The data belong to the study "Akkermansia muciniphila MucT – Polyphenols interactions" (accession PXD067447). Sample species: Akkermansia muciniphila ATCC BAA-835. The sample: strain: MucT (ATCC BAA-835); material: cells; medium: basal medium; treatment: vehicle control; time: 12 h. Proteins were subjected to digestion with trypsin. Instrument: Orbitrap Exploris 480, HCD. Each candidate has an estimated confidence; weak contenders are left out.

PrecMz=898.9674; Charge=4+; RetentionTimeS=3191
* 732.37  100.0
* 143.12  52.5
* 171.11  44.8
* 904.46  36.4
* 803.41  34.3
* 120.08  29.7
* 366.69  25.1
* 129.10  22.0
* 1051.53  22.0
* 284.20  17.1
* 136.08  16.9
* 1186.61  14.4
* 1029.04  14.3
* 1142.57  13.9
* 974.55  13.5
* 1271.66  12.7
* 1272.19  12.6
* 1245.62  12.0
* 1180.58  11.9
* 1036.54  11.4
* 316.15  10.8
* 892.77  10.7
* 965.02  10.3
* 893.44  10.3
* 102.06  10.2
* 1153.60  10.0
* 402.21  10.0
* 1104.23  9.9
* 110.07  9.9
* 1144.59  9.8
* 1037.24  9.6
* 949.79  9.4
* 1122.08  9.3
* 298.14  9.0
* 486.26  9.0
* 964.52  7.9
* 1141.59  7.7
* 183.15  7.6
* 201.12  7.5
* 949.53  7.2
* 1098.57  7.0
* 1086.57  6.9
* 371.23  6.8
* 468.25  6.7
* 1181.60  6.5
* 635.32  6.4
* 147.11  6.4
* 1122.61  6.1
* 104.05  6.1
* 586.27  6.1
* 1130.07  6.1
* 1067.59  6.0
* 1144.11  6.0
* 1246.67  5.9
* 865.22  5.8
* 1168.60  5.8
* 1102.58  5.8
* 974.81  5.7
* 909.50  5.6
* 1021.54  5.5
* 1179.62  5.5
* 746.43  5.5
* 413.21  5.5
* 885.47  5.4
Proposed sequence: AVLSDPISDFLTRLKNASLAGNEEFTAPC[Propionamide]SNIK [0.35]
Fragment annotation: {"732.37": "y6", "143.12": "a2", "171.11": "b2", "904.46": "y8", "803.41": "y7", "120.08": "imm F", "366.69": "y6^2+", "129.10": "y1-H2O", "1051.53": "y9", "284.20": "b3", "1271.66": "b24^2+", "1180.58": "y10", "1036.54": "y28^3+", "316.15": "internal LSD", "965.02": "b18^2+", "102.06": "imm E", "402.21": "y7^2+", "298.14": "internal LSD-H2O", "486.26": "b5", "1141.59": "y31^3+", "201.12": "internal LS", "371.23": "b4", "468.25": "b5-H2O", "635.32": "y5", "147.11": "y1", "586.27": "internal PC[Propionamide]SNI", "413.21": "internal LSDP"}